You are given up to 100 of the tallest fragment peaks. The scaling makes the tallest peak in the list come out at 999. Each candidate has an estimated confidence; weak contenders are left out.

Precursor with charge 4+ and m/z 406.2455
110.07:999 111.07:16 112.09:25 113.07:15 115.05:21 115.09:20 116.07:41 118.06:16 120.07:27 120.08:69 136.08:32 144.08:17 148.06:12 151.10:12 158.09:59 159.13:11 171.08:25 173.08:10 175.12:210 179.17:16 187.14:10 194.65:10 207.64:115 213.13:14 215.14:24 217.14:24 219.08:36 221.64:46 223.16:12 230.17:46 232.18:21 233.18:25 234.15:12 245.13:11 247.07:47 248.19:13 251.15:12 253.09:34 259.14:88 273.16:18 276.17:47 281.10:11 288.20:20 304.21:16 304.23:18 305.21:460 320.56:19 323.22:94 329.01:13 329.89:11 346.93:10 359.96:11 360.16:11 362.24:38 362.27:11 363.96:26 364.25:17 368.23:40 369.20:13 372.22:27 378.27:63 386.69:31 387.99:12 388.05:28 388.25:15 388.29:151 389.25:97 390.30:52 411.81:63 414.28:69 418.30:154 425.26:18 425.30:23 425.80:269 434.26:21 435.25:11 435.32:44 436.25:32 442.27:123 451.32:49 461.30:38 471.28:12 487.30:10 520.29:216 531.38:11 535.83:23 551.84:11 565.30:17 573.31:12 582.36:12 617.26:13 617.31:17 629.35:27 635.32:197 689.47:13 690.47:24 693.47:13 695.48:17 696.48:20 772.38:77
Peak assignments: 175.12 (y1); 276.17 (y2); 389.25 (y3); 520.29 (y4); 635.32 (y5); 772.38 (y6); 386.69 (y6 2+); 418.30 (b1); 425.80 (b2 2+); 329.89 (b3 3+); 551.84 (b4 2+); 368.23 (b4 3+); 158.09 (y1-NH3); 259.14 (y2-NH3); 372.22 (y3-NH3); 617.31 (y5-H2O); 390.30 (a1); 187.14 (int. LT-CO); 215.14 (int. LT); 217.14 (int. ML-CO); 219.08 (int. DM-CO); 245.13 (int. ML); 247.07 (int. DM); 253.09 (int. HD); 360.16 (int. DML); 110.07 (H immonium); 112.09 (R-NH3 immonium); 305.21 (tag ion)
Best match: (tmtpro)-LK(tmtpro)HDMLTR
Conf.: 99%
PTMs: a TMTpro tag on the N-terminus and a TMTpro tag on K2; Elemental formula: C59[13C]14H126N16[15N]4O18S; Monoisotopic mass: 1620.9631 Da; Backbone bonds with an ion: 7 of 7; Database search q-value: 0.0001; Source protein: RAD50-interacting protein 1 (RINT1, Q6NUQ1); Location: 602-609; Species: Homo sapiens; Stretches of unproven order: none

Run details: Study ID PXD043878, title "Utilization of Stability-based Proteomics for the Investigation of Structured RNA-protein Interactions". Taxonomy: Homo sapiens. Recorded for this sample: strain: LNCaP; material: nuclear lysate. Proteins were subjected to digestion with trypsin. Mass spectrometer: Orbitrap Exploris 480. Fragmentation method: HCD.